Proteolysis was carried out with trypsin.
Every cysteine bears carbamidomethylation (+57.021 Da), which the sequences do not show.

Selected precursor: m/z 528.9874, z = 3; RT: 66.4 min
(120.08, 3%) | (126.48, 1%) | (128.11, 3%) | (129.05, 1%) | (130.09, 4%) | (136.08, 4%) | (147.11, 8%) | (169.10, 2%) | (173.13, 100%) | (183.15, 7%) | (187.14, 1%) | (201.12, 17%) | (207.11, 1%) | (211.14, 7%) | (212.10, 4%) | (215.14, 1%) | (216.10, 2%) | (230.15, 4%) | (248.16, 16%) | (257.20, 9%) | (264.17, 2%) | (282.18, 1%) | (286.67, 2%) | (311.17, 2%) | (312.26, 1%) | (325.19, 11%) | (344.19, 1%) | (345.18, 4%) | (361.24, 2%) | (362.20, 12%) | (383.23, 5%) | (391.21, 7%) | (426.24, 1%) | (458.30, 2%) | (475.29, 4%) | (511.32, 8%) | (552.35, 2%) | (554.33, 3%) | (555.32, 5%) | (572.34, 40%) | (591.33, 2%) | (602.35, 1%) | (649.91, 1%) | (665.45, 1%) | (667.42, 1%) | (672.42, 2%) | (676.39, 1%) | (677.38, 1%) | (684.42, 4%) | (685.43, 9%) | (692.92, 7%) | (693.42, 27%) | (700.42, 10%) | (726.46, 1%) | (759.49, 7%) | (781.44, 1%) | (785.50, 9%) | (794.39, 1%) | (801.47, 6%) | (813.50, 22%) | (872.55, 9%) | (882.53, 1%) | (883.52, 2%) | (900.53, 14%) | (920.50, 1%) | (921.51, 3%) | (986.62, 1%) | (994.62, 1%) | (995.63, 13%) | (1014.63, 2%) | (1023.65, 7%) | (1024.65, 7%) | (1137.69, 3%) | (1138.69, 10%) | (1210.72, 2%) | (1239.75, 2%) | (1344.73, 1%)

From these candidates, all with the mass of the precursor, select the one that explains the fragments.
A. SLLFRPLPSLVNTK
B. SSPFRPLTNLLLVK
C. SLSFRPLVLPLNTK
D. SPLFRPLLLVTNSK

C. Matches (b and y ions) = 5 for A, 1 for B, 13 for C and 1 for D.

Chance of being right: 99%
Peak identities: immonium F = 120.08, y1-NH3 = 130.09, y1 = 147.11, a2 = 173.13, int PL-CO = 183.15, b2 = 201.12, int PL = 211.14, int NT = 216.10, y2-H2O = 230.15, y2 = 248.16, y5++ = 286.67, int PLN = 325.19, y3-H2O = 344.19, y3-NH3 = 345.18, y3 = 362.20, int SFR = 391.21, int PLNT = 426.24, y4 = 475.29, y5-H2O = 554.33, y5-NH3 = 555.32, y5 = 572.34, b5 = 591.33, y6-H2O = 667.42, y12-NH3++ = 684.42, y6 = 685.43, y12++ = 692.92, b7 = 801.47, b8-H2O = 882.53, b8 = 900.53, y9 = 994.62